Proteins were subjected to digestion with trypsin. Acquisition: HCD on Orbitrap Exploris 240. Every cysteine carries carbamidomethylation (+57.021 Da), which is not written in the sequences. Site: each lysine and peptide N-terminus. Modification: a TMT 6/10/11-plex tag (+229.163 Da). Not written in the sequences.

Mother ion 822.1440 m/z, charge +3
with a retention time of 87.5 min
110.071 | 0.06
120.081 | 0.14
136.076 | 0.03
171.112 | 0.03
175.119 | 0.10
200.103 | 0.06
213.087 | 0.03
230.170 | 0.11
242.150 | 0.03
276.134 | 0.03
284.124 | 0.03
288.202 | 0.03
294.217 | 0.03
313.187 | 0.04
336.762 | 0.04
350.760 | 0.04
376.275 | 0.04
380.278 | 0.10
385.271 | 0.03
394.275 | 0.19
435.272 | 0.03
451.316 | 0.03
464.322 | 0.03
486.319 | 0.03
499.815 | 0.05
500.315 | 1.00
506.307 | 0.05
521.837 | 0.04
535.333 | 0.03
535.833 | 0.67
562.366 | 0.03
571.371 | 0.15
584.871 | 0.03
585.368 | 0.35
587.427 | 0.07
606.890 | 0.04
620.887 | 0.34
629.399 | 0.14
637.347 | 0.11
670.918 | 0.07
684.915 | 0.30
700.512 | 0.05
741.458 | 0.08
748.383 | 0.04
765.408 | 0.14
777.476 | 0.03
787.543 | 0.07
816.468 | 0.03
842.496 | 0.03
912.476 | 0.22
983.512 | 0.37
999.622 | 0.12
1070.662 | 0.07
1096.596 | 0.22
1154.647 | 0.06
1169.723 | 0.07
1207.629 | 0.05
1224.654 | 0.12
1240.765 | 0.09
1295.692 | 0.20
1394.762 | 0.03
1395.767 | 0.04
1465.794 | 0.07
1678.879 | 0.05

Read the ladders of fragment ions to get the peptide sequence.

The precursor ion (m/z 822.1440, charge 3+) has a neutral mass of 2463.410 Da.

y series, read from the C-terminus, starting from water plus a proton (19.018):
y1 175.119: +156.101 = R
y2 288.202: +113.083 = L/I
y3 435.272: +147.070 = F
y4 506.307: +71.035 = A
y5 637.347: +131.040 = M
y6 765.408: +128.061 = Q
y7 912.476: +147.068 = F
y8 983.512: +71.036 = A
y9 1096.596: +113.084 = L/I
y10 1224.654: +128.058 = Q
y11 1295.692: +71.038 = A
y12 1394.762: +99.070 = V
y13 1465.794: +71.032 = A
The last y ion falls 998.62 short of MH+, which corresponds to a gap that this step does not resolve

For the b series, read from the N-terminus and start from a proton (1.007):
b1 587.427: +586.420 = K(+229.16) with the terminal +229.16
b2 700.512: +113.085 = L/I
b3 787.543: +87.031 = S
b5 999.622: +212.079 = perhaps D + P (order unknown)
b6 1070.662: +71.040 = A
b7 1169.723: +99.061 = V
b8 1240.765: +71.042 = A

Reading, N- to C-terminus: KLS[gap 212.079]AVAQLAFQMAFLR (unresolved stretches are given as masses). Mass does not tell L from I, so L stands for either.

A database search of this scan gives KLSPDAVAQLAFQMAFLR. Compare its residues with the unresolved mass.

PD accounts for the 212.079 gap (calc. 212.080).
The whole peptide comes to 2463.408 Da, against 2463.410 measured.

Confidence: confident
Identified fragments:
175.12	y(1)
288.20	y(2)
435.27	y(3)
506.31	y(4)
637.35	y(5)
765.41	y(6)
912.48	y(7)
983.51	y(8)
1096.60	y(9)
1224.65	y(10)
1295.69	y(11)
1394.76	y(12)
1465.79	y(13)
587.43	b(1)
294.22	b(1)^2+
700.51	b(2)
350.76	b(2)^2+
787.54	b(3)
394.28	b(3)^2+
999.62	b(5)
500.32	b(5)^2+
1070.66	b(6)
535.83	b(6)^2+
1169.72	b(7)
585.37	b(7)^2+
1240.77	b(8)
620.89	b(8)^2+
684.92	b(9)^2+
741.46	b(10)^2+
748.38	y(6)-NH3
1207.63	y(10)-NH3
385.27	b(3)-H2O^2+
816.47	parent-NH3^3+
171.11	AV internal
200.10	AQ internal
213.09	PD internal
242.15	QL internal
276.13	FQ internal
284.12	PDA internal
313.19	AQL internal
120.08	Imm-F
230.17	cleaved tag
1395.77	y(12) iso1